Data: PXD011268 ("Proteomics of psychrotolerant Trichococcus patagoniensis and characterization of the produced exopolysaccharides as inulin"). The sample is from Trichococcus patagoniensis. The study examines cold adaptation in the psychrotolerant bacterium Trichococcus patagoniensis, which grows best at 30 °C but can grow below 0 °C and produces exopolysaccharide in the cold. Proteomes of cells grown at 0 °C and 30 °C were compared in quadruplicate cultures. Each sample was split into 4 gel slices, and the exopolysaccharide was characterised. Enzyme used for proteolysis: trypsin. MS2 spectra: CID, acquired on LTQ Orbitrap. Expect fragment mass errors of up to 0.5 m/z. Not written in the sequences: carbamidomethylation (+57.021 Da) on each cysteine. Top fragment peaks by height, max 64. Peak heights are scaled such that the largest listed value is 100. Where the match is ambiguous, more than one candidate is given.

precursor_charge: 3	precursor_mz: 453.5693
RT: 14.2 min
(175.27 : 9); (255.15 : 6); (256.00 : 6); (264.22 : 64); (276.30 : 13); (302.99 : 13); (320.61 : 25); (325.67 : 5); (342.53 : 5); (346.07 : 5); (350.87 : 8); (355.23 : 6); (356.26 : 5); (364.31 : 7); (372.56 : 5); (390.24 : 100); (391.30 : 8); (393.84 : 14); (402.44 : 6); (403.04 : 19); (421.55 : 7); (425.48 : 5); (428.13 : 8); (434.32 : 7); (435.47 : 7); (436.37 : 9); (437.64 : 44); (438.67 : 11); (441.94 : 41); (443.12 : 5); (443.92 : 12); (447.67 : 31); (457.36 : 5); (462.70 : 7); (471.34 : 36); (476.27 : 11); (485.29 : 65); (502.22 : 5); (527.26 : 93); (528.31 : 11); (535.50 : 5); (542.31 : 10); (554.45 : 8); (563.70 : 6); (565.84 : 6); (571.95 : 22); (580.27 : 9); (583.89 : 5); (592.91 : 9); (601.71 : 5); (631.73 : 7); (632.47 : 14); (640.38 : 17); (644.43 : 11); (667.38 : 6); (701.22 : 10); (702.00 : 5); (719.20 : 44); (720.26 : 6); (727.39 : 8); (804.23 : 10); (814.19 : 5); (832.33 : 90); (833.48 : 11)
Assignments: 390.24 [y3] | 527.26 [y4] | 832.33 [b7] | 485.29 [b4 or b8^2+] | 264.22 [y4^2+] | 719.20 [b6] | 437.64 [y7^2+] | 447.67 [prec-H2O^3+] | 320.61 [y5^2+] | 640.38 [y5] | 632.47 [b5] | 276.30 [y2] | 833.48 [b7 isotope] | 528.31 [y4 isotope] | 476.27 [b8-H2O^2+] | 644.43 [y10^2+] | 542.31 [b9^2+] | 580.27 [y9^2+] | 175.27 [y1] | 592.91 [b10^2+] | 391.30 [y3 isotope] | 727.39 [y6] | 364.31 [y6^2+] | 720.26 [b6 isotope] | 502.22 [y8^2+]
Matches:
1) AQREFSLHNTR, secure, 99%
Formula: C57H91N21O18
Intensity explained: 66%
Backbone bonds with an ion: 10 of 10
Source protein: Elongation factor G (fusA, A0A2T5IP98)
Position in protein: 2-12
Protein's organism: Trichococcus patagoniensis
Order taken from the database: none